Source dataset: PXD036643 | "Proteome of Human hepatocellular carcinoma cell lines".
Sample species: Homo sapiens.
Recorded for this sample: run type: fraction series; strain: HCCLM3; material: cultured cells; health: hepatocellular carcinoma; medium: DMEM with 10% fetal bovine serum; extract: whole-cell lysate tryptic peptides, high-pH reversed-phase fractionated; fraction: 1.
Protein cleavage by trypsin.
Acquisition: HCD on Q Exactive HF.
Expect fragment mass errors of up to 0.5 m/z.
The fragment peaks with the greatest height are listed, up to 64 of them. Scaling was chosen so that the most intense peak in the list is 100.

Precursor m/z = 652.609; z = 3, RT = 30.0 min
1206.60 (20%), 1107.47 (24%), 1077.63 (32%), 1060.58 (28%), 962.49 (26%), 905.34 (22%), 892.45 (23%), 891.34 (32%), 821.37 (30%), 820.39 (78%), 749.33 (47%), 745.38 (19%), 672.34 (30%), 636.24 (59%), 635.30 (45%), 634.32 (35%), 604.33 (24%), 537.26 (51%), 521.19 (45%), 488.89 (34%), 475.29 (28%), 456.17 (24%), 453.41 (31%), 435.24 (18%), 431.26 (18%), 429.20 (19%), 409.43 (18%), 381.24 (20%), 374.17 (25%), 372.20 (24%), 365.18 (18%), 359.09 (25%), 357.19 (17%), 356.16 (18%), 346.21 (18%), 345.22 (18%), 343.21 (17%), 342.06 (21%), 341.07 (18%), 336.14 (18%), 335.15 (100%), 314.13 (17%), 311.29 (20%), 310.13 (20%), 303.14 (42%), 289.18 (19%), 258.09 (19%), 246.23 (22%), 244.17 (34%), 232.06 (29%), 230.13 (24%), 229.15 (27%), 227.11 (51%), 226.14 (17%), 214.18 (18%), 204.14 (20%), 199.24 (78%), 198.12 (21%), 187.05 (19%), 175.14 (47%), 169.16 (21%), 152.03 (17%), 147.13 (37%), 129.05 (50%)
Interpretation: C(cam)AAAGSSSSGSAAAALDADC(cam)R 99%
Mods: carbamidomethylation on C1 and carbamidomethylation on C20
Molecular formula: C73H122N26O33S2
Theoretical neutral mass: 1954.8109 Da
Matched intensity: 39%
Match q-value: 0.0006
Protein: Lysophosphatidylserine lipase ABHD12 (ABHD12, Q8N2K0)
Observed mass: 1954.805 Da
Order not fixed by the main ion series: C1-A2, S6-A12, A18-D19
Assignments: 175.14 = y1+; 335.15 = y2+; 521.19 = y4+; 636.24 = y5+; 749.33 = y6+; 820.39 = y7+; 962.49 = y9+; 232.06 = b2+; 303.14 = b3+; 374.17 = b4+; 431.26 = b5+; 604.33 = b15++; 356.16 = b4-H2O+; 905.34 = b11-H2O+; 453.41 = b11-H2O++; 488.89 = b12-H2O++; 204.14 = a2+; 891.34 = y8+ or b20++; 821.37 = y7+ 13C